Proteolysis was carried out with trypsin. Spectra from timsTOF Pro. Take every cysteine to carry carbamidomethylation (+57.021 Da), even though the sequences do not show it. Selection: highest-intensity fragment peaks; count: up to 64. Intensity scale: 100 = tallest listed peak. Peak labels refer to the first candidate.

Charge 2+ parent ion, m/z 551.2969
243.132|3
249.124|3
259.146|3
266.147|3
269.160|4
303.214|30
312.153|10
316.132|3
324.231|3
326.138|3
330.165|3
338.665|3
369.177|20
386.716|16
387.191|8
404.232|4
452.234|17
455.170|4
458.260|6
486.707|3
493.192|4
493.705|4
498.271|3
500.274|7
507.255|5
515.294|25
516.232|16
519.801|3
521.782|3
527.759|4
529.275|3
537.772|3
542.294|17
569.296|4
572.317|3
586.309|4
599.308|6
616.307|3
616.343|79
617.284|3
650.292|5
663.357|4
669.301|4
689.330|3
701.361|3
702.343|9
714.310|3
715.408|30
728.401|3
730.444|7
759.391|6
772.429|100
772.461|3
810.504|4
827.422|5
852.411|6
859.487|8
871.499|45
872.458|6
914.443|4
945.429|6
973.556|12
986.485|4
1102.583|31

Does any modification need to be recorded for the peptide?
No reportable modification.

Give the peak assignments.
y(2)+ at 303.214; y(4)+ at 515.294; y(5)+ at 616.343; y(6)+ at 715.408; y(7)+ at 772.429; y(7)++ at 386.716; y(8)+ at 871.499; b(3)+ at 330.165; b(4)+ at 387.191; y(4)-NH3+ at 498.271; y(5)-NH3+ at 599.308; b(3)-H2O+ at 312.153; b(4)-H2O+ at 369.177; b(6)-H2O+ at 569.296; precursor-H2O++ at 542.294

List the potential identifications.
ETVGVTPDKR (99%)

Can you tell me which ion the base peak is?
Ion y(7)+ is the peak at m/z 772.429: the last 7 residues (GVTPDKR), charge 1+.

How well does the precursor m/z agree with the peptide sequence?
We calculate m/z 551.2986, so the error is -3.0 ppm.

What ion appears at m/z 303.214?
At m/z 303.214: y(2)+, corresponding to the last 2 residues (KR), charge 1+.